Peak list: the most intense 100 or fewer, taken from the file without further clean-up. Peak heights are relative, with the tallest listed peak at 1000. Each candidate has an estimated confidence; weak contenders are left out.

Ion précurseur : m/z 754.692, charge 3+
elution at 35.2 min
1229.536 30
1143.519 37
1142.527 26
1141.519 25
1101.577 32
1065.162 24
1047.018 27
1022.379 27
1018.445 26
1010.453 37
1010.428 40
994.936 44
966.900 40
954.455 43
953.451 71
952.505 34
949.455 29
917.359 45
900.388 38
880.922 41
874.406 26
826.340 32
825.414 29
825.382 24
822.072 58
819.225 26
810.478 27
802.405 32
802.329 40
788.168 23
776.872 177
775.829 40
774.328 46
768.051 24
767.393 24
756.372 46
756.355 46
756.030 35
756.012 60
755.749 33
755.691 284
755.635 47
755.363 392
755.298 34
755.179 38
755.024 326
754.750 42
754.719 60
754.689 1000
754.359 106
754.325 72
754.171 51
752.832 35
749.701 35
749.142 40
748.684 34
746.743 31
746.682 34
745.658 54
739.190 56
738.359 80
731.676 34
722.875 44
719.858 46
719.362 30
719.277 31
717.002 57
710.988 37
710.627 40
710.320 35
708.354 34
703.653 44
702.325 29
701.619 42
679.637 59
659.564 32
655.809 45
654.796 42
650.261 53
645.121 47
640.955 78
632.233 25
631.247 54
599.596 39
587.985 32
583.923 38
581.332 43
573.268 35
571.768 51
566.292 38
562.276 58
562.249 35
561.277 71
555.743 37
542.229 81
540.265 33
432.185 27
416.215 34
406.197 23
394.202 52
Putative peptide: LLDC(cam)AHDSTKPAQSSLYEAR 90%
Modifications: carbamidomethylation on C4
Formula: C95H152N28O34S
Monoisotopic mass: 2261.0746 Da
Bond coverage: 9 of 19
Peak identities:
  738.36 y6
  825.41 y7
  953.45 y8
  561.28 y10++
  719.36 y13++
  776.87 y14++
  880.92 y16++
  1018.45 y18++
  573.27 b5
  710.32 b6
  1141.52 b10
  562.25 b10-H2O++
  748.68 p-H2O+++
  754.69 p+++
  719.86 y13++ M+1
  755.02 p+++ M+1
  755.36 p+++ M+2
  755.69 p+++ M+3
  954.46 y8 M+1
  1142.53 b10 M+1

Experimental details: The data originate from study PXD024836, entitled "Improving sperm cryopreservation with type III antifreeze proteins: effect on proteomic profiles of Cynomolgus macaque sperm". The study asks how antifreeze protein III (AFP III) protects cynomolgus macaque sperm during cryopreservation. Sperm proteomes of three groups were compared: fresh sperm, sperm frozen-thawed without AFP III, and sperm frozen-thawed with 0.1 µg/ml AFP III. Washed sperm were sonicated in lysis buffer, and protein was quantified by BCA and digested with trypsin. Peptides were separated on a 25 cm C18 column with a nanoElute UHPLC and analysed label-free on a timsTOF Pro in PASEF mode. The sample: organism: Macaca fascicularis; material: sperm. Proteins were digested with trypsin. The instrument was timsTOF Pro.